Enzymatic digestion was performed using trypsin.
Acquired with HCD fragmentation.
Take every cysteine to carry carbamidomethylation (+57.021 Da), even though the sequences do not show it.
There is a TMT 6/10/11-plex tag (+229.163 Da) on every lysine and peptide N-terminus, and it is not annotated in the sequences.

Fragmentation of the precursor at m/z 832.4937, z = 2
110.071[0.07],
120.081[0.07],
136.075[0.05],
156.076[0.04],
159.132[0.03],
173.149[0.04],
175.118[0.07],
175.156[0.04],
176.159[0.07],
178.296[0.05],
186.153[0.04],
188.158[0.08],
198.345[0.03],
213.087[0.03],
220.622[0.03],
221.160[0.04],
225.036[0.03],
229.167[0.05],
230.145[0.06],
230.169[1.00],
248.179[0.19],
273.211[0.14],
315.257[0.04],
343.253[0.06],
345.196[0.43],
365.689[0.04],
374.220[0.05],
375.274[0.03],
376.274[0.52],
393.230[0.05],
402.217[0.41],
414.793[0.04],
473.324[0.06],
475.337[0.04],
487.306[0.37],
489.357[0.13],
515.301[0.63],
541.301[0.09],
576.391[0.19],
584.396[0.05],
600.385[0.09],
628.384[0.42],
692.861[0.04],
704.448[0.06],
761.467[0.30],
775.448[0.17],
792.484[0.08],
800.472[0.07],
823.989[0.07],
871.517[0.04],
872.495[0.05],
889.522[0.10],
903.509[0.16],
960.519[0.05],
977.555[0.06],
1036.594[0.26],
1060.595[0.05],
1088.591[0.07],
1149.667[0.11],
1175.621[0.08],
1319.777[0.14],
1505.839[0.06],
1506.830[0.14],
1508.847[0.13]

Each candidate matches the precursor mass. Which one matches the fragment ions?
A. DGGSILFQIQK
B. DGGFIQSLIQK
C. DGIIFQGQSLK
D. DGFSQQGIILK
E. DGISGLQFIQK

DGIIFQGQSLK, candidate C.

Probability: 99%
Peak assignments:
376.274,y1
489.357,y2
576.391,y3
704.448,y4
761.467,y5
889.522,y6
1036.594,y7
1319.777,y10
345.196,b1
402.217,b2
515.301,b3
628.384,b4
775.448,b5
903.509,b6
1088.591,b8
1175.621,b9
871.517,y6-H2O
872.495,y6-NH3
374.220,a2
487.306,a3
600.385,a4
1060.595,a8
120.081,immonium F
230.169,cleaved tag